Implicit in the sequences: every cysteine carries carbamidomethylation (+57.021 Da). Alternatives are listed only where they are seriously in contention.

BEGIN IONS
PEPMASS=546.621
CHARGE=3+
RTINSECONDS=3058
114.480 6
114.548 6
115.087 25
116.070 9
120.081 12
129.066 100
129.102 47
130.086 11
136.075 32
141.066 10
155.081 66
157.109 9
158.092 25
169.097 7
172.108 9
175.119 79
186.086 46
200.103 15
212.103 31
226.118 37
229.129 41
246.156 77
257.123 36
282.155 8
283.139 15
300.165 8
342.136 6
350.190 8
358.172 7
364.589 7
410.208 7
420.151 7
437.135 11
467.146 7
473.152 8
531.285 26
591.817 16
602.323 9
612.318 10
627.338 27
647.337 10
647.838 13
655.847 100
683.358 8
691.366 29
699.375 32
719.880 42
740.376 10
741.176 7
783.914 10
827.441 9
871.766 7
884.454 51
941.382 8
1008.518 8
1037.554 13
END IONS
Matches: {"AGAGAGAGAR[Methyl]GGAPAGVEAR": 0.85}
Modified residues: methylation on R10
Molecular formula: C66H112N26O23
Matched intensity: 70%
Source protein: Mitochondrial carrier homolog 1 (Mtch1, Q791T5)
Protein's organism: Mus musculus
Neutral mass: 1636.841 Da
Fragment assignments: 129.066 -> b2, 655.847 -> y15^2+, 175.119 -> y1, 246.156 -> y2, 884.454 -> y10, 186.086 -> int. GAG, 719.880 -> y17^2+, 229.129 -> y2-NH3, 226.118 -> int. GAP, 257.123 -> b4, 699.375 -> y7, 691.366 -> y16^2+, 627.338 -> y14^2+, 531.285 -> y5, 158.092 -> y1-NH3, 591.817 -> y13^2+, 283.139 -> int. GGAP, 200.103 -> b3, 647.838 -> y15-NH3^2+ isotope, 1037.554 -> y11-NH3, 647.337 -> y15-NH3^2+, 783.914 -> y19^2+, 172.108 -> a3, 827.441 -> y9, 157.109 -> y1-H2O, 602.323 -> y6, 350.190 -> y7^2+, 169.097 -> int. AP, 358.172 -> y3-NH3

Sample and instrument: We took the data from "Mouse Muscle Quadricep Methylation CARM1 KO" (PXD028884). The sample originates from Mus musculus. The study asks how loss of the arginine methyltransferase CARM1 in skeletal muscle changes the protein arginine methylome. Quadriceps muscle from mice with a muscle-specific CARM1 knockout and from controls was digested, and methyl peptides were enriched by high pH strong cation exchange and by immunoaffinity purification for monomethyl, asymmetric dimethyl and symmetric dimethyl arginine. Conditions of this sample: material: quadriceps muscle; genotype: CARM1 muscle knockout; extract: monomethyl arginine immunoaffinity enrichment. Enzyme used for proteolysis: trypsin. Instrument and fragmentation method: Q Exactive HF, HCD.